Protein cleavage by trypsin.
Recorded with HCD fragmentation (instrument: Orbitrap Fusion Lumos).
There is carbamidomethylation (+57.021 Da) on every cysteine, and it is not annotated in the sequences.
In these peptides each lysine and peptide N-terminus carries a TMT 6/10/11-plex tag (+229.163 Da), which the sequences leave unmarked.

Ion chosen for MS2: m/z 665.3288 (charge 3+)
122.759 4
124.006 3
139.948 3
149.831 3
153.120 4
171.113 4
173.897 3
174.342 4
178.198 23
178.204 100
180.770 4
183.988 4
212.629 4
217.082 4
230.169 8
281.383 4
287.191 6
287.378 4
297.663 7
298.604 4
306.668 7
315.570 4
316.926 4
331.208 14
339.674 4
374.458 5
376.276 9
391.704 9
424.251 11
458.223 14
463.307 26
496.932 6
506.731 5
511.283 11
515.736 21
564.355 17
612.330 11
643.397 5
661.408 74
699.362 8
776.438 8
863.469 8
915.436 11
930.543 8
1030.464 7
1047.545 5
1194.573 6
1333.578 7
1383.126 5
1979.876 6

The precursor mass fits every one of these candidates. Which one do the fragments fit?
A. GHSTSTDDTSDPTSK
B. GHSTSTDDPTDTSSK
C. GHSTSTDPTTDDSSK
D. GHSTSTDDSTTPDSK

Chosen: A (GHSTSTDDTSDPTSK). Matched b and y fragment ions: 20 for A, 14 for B, 12 for C and 15 for D.

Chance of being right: 0.99
Explained peaks: 212.629 -> b2^2, 217.082 -> internal-TD, 230.169 -> cleaved tag, 287.191 -> b1, 297.663 -> b4-H2O^2, 306.668 -> b4^2, 331.208 -> y4^2, 376.276 -> y1, 391.704 -> b6-H2O^2, 424.251 -> b2, 458.223 -> b7^2, 463.307 -> y2, 506.731 -> b8-H2O^2, 511.283 -> b3, 515.736 -> b8^2, 564.355 -> y3, 612.330 -> b4, 643.397 -> y4-H2O, 661.408 -> y4, 699.362 -> b5, 776.438 -> y5, 863.469 -> y6, 915.436 -> b7, 1030.464 -> b8, 1194.573 -> y9, 1333.578 -> b11